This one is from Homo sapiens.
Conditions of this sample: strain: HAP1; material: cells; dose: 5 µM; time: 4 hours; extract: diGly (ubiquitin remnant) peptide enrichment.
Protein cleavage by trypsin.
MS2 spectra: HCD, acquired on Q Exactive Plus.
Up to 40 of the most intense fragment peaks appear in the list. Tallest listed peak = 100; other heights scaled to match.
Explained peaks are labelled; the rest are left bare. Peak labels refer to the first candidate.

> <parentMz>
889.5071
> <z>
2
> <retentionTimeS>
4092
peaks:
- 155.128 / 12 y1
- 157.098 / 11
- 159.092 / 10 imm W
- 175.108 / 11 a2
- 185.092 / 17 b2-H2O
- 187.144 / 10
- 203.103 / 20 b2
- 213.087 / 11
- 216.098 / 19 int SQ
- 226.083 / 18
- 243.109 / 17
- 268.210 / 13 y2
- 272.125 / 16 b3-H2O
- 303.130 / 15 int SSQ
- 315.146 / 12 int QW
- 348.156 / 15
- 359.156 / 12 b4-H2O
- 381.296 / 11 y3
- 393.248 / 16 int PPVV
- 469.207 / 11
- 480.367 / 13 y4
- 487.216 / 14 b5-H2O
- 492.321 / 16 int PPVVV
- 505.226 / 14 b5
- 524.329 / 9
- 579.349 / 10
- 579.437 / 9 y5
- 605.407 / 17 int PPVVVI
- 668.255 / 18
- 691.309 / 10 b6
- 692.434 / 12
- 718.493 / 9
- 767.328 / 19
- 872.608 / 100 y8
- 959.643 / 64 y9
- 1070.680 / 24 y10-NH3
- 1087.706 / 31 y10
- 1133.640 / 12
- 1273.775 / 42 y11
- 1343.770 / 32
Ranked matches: {"TTSSQWQSPPVVVILK(+8)": "99%"}
Modifications: a heavy SILAC label on K16
Formula: C75[13C]6H132N18[15N]2O24
Mass error: +7.4 ppm
Backbone bonds with an ion: 10 of 15
Protein match: Origin recognition complex subunit 3 (ORC3, Q9UBD5)
Residues the ladder does not order: S3-Q5, P9-V11